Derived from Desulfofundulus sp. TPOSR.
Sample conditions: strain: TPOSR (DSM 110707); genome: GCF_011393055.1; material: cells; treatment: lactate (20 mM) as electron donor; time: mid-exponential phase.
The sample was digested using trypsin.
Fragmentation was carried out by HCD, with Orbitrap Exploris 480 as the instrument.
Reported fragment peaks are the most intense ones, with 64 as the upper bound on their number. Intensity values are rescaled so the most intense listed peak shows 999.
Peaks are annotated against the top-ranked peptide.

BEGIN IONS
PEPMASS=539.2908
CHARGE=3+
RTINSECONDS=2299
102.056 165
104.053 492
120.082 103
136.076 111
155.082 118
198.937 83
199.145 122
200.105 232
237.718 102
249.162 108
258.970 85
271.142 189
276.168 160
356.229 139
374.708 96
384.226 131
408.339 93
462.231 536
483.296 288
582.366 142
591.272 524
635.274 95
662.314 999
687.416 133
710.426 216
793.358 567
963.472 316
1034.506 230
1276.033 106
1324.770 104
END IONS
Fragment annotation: 276.17 (y2), 462.23 (y4), 591.27 (y5), 662.31 (y6), 793.36 (y7), 963.47 (y9), 1034.51 (y10), 200.11 (b3), 271.14 (b4), 384.23 (b5), 483.30 (b6), 582.37 (b7), 710.43 (b9), 356.23 (a5), 199.15 (internal VV), 102.06 (imm. E), 104.05 (imm. M)
Peptide matches:
- AGAALVVAGLMAEGETR (near certain)
Mods: none; Calculated monoisotopic mass: 1614.8399 Da; Precursor error: +6.6 ppm; Matched intensity: 80%; Bond coverage: 12 of 16; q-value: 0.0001; Source protein: UDP-N-acetylglucosamine 1-carboxyvinyltransferase (murA, A0A1M6D9B2); Order not fixed by the main ion series: A1-A3, G14-E15, T16-R17